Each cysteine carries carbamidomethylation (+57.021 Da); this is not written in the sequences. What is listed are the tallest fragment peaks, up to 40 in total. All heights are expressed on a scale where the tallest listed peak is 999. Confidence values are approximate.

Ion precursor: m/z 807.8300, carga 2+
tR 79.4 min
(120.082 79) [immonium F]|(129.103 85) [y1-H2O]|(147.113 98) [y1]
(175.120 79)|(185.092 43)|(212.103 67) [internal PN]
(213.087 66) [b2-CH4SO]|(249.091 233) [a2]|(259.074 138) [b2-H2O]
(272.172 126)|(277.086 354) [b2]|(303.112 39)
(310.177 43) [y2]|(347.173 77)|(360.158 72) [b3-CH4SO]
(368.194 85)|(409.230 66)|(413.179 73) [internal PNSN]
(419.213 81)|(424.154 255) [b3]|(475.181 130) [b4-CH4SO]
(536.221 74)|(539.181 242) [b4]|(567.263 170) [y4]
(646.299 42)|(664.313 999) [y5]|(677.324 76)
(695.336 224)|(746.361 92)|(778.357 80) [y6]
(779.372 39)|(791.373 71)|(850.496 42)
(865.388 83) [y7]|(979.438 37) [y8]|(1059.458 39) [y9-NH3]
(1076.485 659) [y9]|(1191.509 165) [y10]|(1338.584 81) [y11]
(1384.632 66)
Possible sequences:
1) M[+15.9949]EFDPNSNPPCYK: 0.99
Modified residues: oxidation on M1
Formula: C69H99N17O24S2
Monoisotopic mass: 1613.6490 Da
Stretches of unproven order: M1-E2, P10-C11

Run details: Organism(s): Homo sapiens. Precursor fragmentation: HCD.